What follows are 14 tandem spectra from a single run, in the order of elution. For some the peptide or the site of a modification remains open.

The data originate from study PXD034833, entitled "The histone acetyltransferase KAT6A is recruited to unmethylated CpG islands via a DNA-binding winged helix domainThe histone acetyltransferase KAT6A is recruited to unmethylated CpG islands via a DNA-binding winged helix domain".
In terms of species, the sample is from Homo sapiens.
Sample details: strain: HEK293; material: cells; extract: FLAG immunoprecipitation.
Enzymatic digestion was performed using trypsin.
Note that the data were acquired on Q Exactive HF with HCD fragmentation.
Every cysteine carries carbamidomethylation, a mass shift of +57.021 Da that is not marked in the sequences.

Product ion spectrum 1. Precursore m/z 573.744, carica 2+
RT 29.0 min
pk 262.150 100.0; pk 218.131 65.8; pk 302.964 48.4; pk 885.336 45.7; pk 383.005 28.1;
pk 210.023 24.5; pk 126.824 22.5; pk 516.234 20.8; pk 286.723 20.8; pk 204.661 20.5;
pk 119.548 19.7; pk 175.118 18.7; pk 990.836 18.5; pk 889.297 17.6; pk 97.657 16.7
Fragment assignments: y2+ = 262.150, b7+ = 885.336, y8++ = 516.234, y1+ = 175.118
ID: DYDRGYDSR
Conf.: good
PTMs: none
Calculated monoisotopic mass: 1145.4738 Da
Cleavages seen: 3 of 8
Observed mass: 1145.473 Da

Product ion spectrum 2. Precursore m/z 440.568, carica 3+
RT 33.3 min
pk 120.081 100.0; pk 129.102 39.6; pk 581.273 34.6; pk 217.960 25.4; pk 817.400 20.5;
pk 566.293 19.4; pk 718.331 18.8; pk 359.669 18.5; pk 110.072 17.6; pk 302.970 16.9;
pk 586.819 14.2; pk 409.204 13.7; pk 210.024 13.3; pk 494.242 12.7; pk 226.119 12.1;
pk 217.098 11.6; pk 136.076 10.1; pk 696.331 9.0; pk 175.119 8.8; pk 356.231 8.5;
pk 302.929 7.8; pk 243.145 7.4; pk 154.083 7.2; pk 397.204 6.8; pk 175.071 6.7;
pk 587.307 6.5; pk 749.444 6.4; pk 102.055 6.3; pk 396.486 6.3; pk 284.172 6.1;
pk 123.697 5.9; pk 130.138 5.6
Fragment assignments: Imm-F = 120.081, y5+ = 581.273, y7+ = 817.400, y6+ = 718.331, y6++ = 359.669, Imm-H = 110.072, y10++ = 586.819, y7++ = 409.204, y4+ = 494.242, y1+ = 175.119, int. NKI = 356.231, b4-H2O++ = 243.145, int. SS = 175.071
ID: FNKIVHSSMTR
Conf.: firm
PTMs: none
Calculated monoisotopic mass: 1318.6816 Da
Cleavages seen: 6 of 10
Observed mass: 1318.682 Da

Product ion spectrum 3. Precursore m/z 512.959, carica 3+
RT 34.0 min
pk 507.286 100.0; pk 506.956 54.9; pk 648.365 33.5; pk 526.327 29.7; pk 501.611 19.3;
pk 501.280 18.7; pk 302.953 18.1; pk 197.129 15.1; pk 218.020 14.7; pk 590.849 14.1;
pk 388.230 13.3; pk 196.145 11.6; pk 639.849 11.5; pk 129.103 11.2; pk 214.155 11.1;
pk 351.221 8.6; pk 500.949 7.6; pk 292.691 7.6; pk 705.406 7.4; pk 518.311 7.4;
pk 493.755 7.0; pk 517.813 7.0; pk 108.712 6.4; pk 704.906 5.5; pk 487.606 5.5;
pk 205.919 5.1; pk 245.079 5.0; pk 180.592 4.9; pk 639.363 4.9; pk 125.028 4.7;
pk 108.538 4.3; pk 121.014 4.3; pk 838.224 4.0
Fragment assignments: precursor-NH3+++ = 507.286, precursor-H2O+++ = 506.956, y10++ = 648.365, y8++ = 526.327, y9++ = 590.849, y10-NH3++ = 639.849, a2+ = 214.155, y4++ = 292.691, y11++ 13C = 705.406, y8-NH3++ 13C = 518.311, y8-NH3++ = 517.813, y11++ = 704.906, int. DE = 245.079, y10-H2O++ = 639.363
ID: QLDEPKLERRPR
Conf.: good
PTMs: none
Calculated monoisotopic mass: 1535.8532 Da
Cleavages seen: 5 of 11
Observed mass: 1535.855 Da

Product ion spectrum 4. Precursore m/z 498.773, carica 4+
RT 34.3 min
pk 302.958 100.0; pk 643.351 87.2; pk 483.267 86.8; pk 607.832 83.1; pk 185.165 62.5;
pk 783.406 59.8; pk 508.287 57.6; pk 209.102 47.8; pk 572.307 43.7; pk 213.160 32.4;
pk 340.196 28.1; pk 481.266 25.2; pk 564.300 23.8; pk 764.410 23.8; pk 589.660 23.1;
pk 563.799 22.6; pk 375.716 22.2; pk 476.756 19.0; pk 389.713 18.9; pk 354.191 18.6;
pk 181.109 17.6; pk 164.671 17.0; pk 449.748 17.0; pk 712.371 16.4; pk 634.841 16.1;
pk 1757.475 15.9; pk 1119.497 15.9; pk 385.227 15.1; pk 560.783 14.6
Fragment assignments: y11++ = 643.351, y10++ = 607.832, y8++ = 508.287, b2+ = 209.102, y9++ = 572.307, y9-NH3++ 13C = 564.300, y13++ = 764.410, y9-NH3++ = 563.799, b7++ = 389.713, b6++ = 354.191, a2+ = 181.109, y11-NH3++ = 634.841
ID: AHQKELAAQLNEEAKRR
Conf.: good
PTMs: none
Calculated monoisotopic mass: 1991.0661 Da
Cleavages seen: 6 of 16
Observed mass: 1991.063 Da

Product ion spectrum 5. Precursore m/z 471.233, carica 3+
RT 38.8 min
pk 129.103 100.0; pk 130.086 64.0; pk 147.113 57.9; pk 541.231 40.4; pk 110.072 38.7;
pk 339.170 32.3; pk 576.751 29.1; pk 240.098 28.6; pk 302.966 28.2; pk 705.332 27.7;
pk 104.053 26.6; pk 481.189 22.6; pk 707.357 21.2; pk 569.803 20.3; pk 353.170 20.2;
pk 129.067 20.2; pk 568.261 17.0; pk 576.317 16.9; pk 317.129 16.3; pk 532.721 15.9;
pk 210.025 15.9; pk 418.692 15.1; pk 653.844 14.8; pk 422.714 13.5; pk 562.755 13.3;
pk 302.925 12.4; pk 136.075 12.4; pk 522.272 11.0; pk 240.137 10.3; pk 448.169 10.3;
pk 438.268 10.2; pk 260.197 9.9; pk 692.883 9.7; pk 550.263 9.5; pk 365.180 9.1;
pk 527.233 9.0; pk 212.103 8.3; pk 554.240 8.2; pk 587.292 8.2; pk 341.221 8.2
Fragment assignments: y1-H2O+ = 129.103, y1-NH3+ = 130.086, y1+ = 147.113, b9++ = 541.231, Imm-H = 110.072, b10++ = 576.751, b2+ = 240.098, b6+ = 705.332, Imm-M = 104.053, y6+ = 707.357, b6++ = 353.170, y5+ = 576.317, int. MNA = 317.129, b9-NH3++ = 532.721, b7++ = 418.692, y7++ = 422.714, y9++ = 522.272, int. MMNA = 448.169, y2+ = 260.197, b5-H2O+ = 550.263, a2+ = 212.103
ID: [Gln->pyro-Glu]-QQEKAHMMNAIK
Conf.: firm
PTMs: cyclisation to pyroglutamate on the N-terminus
Calculated monoisotopic mass: 1410.6748 Da
Cleavages seen: 8 of 11
Observed mass: 1410.677 Da

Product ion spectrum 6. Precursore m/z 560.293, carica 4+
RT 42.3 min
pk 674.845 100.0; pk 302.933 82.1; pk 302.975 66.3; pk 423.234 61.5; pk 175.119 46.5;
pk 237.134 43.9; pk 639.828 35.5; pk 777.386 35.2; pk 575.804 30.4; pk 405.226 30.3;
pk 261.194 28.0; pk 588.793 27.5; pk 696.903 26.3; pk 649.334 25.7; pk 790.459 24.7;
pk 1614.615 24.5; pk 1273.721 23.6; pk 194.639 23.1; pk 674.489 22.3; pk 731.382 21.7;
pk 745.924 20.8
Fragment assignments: y11++ = 674.845, b4+ = 423.234, y1+ = 175.119, b2+ = 237.134, b7+ = 777.386, b4-H2O+ = 405.226, y9++ = 588.793, b6+ = 649.334, y12++ = 731.382
ID: HVVSPEQIATSDKMQHFKR
Conf.: good
PTMs: none
Calculated monoisotopic mass: 2237.1375 Da
Cleavages seen: 7 of 18
Observed mass: 2237.143 Da

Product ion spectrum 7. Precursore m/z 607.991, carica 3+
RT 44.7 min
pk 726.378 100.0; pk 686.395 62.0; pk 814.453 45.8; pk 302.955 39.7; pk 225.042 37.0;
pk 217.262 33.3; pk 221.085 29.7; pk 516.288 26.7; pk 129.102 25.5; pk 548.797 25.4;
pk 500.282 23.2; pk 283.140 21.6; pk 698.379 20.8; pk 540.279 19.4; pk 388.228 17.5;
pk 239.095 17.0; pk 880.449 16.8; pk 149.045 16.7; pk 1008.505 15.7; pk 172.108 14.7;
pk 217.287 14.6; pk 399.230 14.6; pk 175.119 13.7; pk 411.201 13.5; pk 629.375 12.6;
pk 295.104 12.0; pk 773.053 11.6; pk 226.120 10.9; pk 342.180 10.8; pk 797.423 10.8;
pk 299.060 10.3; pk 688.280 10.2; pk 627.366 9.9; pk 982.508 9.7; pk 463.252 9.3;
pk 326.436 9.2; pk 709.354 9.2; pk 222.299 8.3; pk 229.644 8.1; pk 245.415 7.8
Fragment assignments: b6+ = 726.378, y7+ = 686.395, y8+ = 814.453, y5+ = 516.288, y11++ = 548.797, b4+ = 500.282, int. PGQ = 283.140, a6+ = 698.379, y11-NH3++ = 540.279, y4+ = 388.228, b8+ = 880.449, b9+ = 1008.505, b3+ = 399.230, y1+ = 175.119, int. PGQQ = 411.201, y6+ = 629.375, y8-NH3+ = 797.423, y10-NH3+ = 982.508, b6-NH3+ = 709.354
ID: RLETPEPGQQGLQAAAR
Conf.: firm
PTMs: none
Calculated monoisotopic mass: 1820.9493 Da
Cleavages seen: 10 of 16
Observed mass: 1820.951 Da

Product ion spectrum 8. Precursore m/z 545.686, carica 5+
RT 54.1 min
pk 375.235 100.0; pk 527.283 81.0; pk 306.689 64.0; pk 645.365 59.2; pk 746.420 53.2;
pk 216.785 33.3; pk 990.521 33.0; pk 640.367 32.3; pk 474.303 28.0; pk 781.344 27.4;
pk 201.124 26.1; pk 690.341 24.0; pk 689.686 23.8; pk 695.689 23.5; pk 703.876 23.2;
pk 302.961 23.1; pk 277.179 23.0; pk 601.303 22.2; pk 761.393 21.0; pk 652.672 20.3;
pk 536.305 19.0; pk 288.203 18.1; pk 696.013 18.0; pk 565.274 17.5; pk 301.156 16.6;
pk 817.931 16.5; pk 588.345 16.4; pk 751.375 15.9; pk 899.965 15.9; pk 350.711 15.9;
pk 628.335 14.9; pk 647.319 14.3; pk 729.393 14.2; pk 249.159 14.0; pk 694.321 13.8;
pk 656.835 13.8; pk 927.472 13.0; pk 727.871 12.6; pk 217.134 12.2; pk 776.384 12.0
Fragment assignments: y3+ = 375.235, b5+ = 527.283, y6+ = 645.365, y7+ = 746.420, y9+ = 990.521, b6+ = 640.367, y4+ = 474.303, int. SI = 201.124, y18+++ = 695.689, y12++ = 703.876, y13++ = 761.393, y17+++ = 652.672, y2+ = 288.203, y14++ = 817.931, y5+ = 588.345, y6-NH3+ = 628.335, y7-NH3+ = 729.393, b9+ = 927.472
ID: TPKEAIEGTYIDKKCPFTGNVSIR
Conf.: firm
PTMs: only the fixed ones
Calculated monoisotopic mass: 2723.3953 Da
Cleavages seen: 14 of 23
Observed mass: 2723.394 Da

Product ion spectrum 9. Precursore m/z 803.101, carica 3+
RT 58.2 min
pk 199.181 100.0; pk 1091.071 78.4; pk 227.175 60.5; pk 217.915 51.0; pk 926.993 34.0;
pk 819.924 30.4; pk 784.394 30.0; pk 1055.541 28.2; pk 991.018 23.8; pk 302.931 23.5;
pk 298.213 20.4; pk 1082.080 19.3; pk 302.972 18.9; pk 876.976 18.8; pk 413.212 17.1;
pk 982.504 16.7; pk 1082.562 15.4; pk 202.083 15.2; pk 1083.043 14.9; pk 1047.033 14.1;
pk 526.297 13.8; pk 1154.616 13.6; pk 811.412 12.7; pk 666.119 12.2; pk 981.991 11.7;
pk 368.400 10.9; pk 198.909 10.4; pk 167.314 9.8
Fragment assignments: a2+ = 199.181, y19++ = 1091.071, b2+ = 227.175, y16++ = 926.993, y14++ = 819.924, y7+ = 784.394, y18++ = 1055.541, y17++ = 991.018, b3+ = 298.213, y3+ = 413.212, y17-NH3++ = 982.504, int. SN = 202.083, y18-NH3++ = 1047.033, y4+ = 526.297, y10+ = 1154.616, y14-NH3++ = 811.412
ID: LIAEQTLQENLIEKGSNLHEK
Conf.: good
PTMs: none
Calculated monoisotopic mass: 2406.2755 Da
Cleavages seen: 9 of 20
Observed mass: 2406.281 Da

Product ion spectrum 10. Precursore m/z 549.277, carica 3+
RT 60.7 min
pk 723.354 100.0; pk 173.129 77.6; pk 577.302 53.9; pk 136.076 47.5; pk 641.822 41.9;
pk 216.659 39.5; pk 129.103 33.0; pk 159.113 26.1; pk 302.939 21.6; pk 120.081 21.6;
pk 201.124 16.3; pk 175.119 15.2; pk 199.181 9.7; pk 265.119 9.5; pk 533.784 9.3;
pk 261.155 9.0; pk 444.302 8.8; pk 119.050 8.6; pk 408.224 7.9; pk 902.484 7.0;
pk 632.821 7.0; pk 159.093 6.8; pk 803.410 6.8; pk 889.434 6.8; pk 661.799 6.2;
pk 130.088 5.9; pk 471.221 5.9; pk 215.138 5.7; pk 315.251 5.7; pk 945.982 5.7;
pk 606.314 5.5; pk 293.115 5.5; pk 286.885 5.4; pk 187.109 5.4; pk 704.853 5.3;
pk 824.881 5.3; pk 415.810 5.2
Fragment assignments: y12++ = 723.354, a2+ = 173.129, y10++ = 577.302, Imm-Y = 136.076, y11++ = 641.822, int. VS-CO = 159.113, Imm-F = 120.081, b2+ = 201.124, y1+ = 175.119, int. YE-CO = 265.119, y9++ = 533.784, y3+ = 444.302, y11-H2O++ = 632.821, int. YE = 293.115, int. VS = 187.109
ID: SLYESFVSSSDRLR
Conf.: good
PTMs: none
Calculated monoisotopic mass: 1644.8107 Da
Cleavages seen: 6 of 13
Observed mass: 1644.809 Da

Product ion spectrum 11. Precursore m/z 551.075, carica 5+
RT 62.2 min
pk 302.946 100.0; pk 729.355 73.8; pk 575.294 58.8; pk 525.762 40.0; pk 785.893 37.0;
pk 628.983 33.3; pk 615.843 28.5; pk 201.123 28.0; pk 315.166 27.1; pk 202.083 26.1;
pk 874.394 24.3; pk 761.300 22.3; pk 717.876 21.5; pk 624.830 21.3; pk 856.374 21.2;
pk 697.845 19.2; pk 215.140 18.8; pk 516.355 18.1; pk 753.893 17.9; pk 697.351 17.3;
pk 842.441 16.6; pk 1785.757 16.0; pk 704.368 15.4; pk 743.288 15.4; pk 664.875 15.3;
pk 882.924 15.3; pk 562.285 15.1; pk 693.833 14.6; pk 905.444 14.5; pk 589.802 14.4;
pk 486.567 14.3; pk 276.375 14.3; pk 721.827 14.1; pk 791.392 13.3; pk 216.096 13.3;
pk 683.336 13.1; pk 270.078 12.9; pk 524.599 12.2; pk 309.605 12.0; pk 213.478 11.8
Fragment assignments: y11++ = 729.355, y12++ = 785.893, y15+++ = 628.983, b2+ = 201.123, int. SNL = 315.166, y12-CH4SO++ = 753.893, y11-CH4SO++ = 697.351, y13++ = 842.441, b6+ = 704.368, y10++ = 693.833, y11+++ = 486.567, y16+++ = 683.336
ID: VTLENFYSNLIAQHEEREM[Oxidation]RQK
Conf.: good
PTMs: oxidation on M19
Calculated monoisotopic mass: 2750.3446 Da
Cleavages seen: 7 of 21
Observed mass: 2750.339 Da

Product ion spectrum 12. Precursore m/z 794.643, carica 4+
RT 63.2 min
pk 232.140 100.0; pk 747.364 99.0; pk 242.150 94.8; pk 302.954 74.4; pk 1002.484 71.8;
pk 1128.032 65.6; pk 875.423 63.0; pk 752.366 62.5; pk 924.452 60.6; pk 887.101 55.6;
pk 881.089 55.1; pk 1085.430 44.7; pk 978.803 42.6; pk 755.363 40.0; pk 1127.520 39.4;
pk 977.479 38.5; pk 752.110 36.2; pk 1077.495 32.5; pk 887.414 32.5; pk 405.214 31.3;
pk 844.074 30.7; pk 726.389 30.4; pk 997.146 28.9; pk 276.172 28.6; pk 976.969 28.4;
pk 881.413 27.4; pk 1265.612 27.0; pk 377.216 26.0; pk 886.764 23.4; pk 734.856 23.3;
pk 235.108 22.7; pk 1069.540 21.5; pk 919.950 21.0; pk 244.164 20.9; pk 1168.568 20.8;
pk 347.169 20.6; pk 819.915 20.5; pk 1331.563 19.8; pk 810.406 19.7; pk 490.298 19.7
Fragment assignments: y2+ = 232.140, y7+ = 747.364, b3+ = 242.150, y26+++ = 1002.484, y8+ = 875.423, y26++++ 13C = 752.366, y24+++ = 924.452, y23+++ 13C = 887.101, y25+++ = 978.803, y13++ = 755.363, y20++ = 1127.520, y17++ 13C = 977.479, y26++++ = 752.110, b4+ = 405.214, int. FK = 276.172, y17++ = 976.969, a4+ = 377.216, y23+++ = 886.764, int. AY = 235.108, y3+ = 347.169, b21+++ = 810.406
ID: GIAYIEFKTEADAEKTFEEKQGTEIDGR
Conf.: good
PTMs: none
Calculated monoisotopic mass: 3174.5357 Da
Cleavages seen: 11 of 27
Observed mass: 3174.543 Da

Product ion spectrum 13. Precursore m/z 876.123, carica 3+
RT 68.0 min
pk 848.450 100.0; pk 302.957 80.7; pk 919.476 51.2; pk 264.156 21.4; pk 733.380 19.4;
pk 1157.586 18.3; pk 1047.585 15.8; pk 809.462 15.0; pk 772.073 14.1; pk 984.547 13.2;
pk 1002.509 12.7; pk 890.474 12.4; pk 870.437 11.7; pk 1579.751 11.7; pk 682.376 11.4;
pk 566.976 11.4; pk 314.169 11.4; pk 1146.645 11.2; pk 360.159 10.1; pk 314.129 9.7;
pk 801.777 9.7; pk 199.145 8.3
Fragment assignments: y7+ = 848.450, y8+ = 919.476, y9+ = 1047.585, precursor-NH3+++ = 870.437, b13+ = 1579.751, b3+ = 314.169, y10+ = 1146.645, int. DPF = 360.159, b2+ = 199.145
ID: VVDPFSKKDWYDVKAPAMFNIR
Conf.: good
PTMs: none
Calculated monoisotopic mass: 2625.3414 Da
Cleavages seen: 6 of 21
Observed mass: 2625.347 Da

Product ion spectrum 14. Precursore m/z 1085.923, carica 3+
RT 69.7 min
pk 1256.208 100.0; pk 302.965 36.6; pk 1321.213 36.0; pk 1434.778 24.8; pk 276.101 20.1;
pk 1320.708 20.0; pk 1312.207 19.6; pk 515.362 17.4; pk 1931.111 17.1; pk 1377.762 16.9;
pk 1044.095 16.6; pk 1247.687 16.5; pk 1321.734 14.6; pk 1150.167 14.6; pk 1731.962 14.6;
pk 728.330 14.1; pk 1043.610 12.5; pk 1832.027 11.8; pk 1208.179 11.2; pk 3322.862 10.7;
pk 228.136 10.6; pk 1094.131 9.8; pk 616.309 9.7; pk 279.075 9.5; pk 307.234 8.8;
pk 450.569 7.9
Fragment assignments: y23++ = 1256.208, y24++ 13C = 1321.213, b3+ = 276.101, y24++ = 1320.708, y24-NH3++ = 1312.207, y4+ = 515.362, y23-NH3++ = 1247.687, y21++ = 1150.167, y15+ = 1731.962, b7-NH3+ = 728.330, y19++ = 1043.610, int. LN = 228.136, b6+ = 616.309
ID: GMSLNLEPDNVGVVVFGNDKLIKEGDIVKR
Conf.: tentative
Observed mass: 3254.747 Da